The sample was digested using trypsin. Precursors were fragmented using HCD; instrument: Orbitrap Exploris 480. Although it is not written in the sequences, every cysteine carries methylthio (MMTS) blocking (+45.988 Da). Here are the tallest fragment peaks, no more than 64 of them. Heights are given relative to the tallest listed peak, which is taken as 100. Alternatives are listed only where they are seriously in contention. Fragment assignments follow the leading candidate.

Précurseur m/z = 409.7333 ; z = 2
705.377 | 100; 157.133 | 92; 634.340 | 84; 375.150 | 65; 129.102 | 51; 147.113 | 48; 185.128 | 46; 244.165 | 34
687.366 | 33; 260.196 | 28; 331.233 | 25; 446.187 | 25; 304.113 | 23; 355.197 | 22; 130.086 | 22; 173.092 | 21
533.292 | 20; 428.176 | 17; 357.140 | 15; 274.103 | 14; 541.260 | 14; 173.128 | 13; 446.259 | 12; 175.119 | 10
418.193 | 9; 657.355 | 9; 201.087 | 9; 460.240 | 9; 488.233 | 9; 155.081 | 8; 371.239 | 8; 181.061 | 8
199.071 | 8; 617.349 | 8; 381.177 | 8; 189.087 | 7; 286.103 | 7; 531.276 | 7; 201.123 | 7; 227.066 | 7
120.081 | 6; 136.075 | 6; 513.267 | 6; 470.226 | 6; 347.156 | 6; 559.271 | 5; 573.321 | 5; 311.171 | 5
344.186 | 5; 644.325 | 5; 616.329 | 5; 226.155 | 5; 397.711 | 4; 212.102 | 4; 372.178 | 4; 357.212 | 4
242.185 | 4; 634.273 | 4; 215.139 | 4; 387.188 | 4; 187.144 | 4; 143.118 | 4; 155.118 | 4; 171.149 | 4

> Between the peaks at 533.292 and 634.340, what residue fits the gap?
The two peaks differ by 101.048; this matches threonine (T), residue mass 101.048.

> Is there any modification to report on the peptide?
No, nothing to report.

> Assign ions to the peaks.
y1-H2O = 129.102, y1-NH3 = 130.086, y1 = 147.113, internal AT-H2O = 155.081, a2 = 157.133, internal AT = 173.092, b2 = 185.128, internal TS = 189.087, y2-H2O = 242.185, y2 = 260.196, internal SDA = 274.103, internal TSD-H2O = 286.103, internal TSD = 304.113, y3 = 331.233, y7-H2O++ = 344.186, b4-H2O = 355.197, internal ATSD = 375.150, internal SDAI = 387.188, y4 = 446.259, a5 = 460.240, b5-H2O = 470.226, b5 = 488.233, a6 = 531.276, y5 = 533.292, b6-H2O = 541.260, b6 = 559.271, y6-H2O = 616.329, y6 = 634.340, y7-H2O = 687.366, y7 = 705.377

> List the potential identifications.
IATSDAIK
P(correct): 99%

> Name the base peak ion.
Ion: y7. m/z: 705.377. Corresponds to the last 7 residues (ATSDAIK), charge 1+.

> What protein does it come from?
Dynamin-type G domain-containing protein (AXG93_3426s1280, A0A176VES3), residues 186 to 193; it is shared, with other genes numbering 3.

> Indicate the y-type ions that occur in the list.
y1, y2, y3, y4, y5, y6 and y7.

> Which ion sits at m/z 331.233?
The signal at m/z 331.233 corresponds to y3, namely the last 3 residues (AIK), charge 1+.